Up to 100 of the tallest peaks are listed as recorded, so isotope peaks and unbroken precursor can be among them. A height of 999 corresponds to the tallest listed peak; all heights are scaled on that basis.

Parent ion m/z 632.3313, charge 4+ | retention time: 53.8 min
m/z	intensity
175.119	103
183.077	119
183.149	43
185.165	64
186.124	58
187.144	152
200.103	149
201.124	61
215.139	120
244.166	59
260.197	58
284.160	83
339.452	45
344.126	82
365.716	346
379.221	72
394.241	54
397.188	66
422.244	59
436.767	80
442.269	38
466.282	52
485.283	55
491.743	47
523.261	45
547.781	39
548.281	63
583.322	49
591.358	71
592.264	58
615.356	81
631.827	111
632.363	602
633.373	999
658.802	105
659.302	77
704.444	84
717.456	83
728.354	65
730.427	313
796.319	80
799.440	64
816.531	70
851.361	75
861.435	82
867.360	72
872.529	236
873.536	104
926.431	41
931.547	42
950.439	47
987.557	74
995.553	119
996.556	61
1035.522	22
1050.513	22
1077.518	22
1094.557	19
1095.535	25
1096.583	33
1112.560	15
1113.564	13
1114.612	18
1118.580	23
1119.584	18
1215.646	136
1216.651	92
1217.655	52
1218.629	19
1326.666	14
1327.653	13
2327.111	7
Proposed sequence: AQQDTGKPTQKQPMDPALSMLIK
Confidence in the match: probable
Runners-up: none in contention
Chemical formula: C108H184N30O35S2; Calculated monoisotopic mass: 2525.2982 Da; Error: -0.8 ppm; Share of listed intensity explained: 24%; Protein match: ESF1 homolog (Esf1, Q3V1V3); Location: 805-827; Organism: Mus musculus; Residues whose order the peaks leave open: A1-Q2, Q3-Q12, P13-M14, P16-A17, S19-M20, I22-K23
Fragment assignments:
- b2-NH3, 183.077
- y3^2, 187.144
- b2, 200.103
- y2, 260.197
- internal-PMD, 344.126
- y8^2, 436.767
- internal-PTQKQ, 583.322
- y5, 591.358
- y6, 704.444
- y8, 872.529
- y8+i, 873.536
- y9, 987.557
- b20^2, 1077.518
- y11, 1215.646
- y11+i, 1216.651
- y11+2i, 1217.655

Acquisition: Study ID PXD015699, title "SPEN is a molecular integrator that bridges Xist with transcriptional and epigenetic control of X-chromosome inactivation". The sample derives from Mus musculus. The sample: material: nuclear extract; extract: GFP-trap immunoprecipitate. The protease used was trypsin. Recorded with HCD fragmentation (instrument: Q Exactive HF-X).